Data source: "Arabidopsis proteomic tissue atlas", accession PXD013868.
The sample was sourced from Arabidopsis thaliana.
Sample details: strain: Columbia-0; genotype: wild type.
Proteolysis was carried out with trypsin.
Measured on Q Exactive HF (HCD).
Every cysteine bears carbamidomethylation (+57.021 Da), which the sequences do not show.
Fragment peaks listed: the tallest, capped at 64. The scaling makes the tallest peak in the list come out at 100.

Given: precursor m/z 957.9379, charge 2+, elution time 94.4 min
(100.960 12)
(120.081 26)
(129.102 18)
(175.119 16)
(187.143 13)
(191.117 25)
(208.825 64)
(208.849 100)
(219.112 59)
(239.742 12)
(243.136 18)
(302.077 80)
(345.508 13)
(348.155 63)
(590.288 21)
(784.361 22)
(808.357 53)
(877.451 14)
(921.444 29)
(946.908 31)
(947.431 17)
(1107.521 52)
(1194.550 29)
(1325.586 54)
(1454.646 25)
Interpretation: AFELEMSWICEESKR
Reliability: 99%
Not ruled out: none found
Molecular formula: C83H127N21O27S2
Theoretical neutral mass: 1913.8652 Da
Mass error: -2.0 ppm
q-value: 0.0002
Protein: Proteasome subunit alpha type-3 (PAG1, O23715)
Organism: Arabidopsis thaliana
Measured neutral mass: 1913.861 Da
Residues the ladder does not order: A1-F2, C10-K14
Marked peaks:
- imm F, 120.08
- y1, 175.12
- a2, 191.12
- b2, 219.11
- int. EL, 243.14
- b3, 348.16
- b5, 590.29
- y12²⁺, 784.36
- b7, 808.36
- y7, 921.44
- b9, 1107.52
- y9, 1194.55
- y10, 1325.59
- y11, 1454.65